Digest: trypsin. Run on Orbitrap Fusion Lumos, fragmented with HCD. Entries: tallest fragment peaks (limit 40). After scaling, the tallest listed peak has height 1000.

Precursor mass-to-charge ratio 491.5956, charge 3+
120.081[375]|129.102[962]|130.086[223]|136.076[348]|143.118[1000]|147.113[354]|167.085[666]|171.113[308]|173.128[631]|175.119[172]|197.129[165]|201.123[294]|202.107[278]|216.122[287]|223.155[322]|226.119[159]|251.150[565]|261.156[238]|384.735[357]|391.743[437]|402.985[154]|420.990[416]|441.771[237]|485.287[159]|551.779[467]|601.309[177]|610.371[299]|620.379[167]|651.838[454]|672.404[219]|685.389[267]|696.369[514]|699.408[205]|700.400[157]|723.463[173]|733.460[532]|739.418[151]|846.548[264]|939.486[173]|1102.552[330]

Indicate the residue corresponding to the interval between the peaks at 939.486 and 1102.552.
Between the peaks lies a gap of 163.066, matching tyrosine (Y), for which the residue mass is 163.063.

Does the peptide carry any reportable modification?
None to report.

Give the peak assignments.
147.11 is y1 +K | 696.37 is y6 | 939.49 is y8 +DK | 1102.55 is y9 +Y | 551.78 is y9²⁺ | 601.31 is y10²⁺ +V | 651.84 is y11²⁺ +T | 171.11 is b2 +AV | 129.10 is y1-H2O | 130.09 is y1-NH3 | 143.12 is a2 | 120.08 is imm(F) | 136.08 is imm(Y)

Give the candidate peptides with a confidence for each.
AVTVYDKPASFFK
ID confidence: 0.99
Other contenders: none

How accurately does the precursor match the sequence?
Calculation gives m/z 491.5976, hence an error of -4.2 ppm.

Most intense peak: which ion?
At m/z 143.118: a2, corresponding to the first 2 residues (AV), charge 1+, minus CO.

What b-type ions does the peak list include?
b2.

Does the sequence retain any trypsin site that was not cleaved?
No.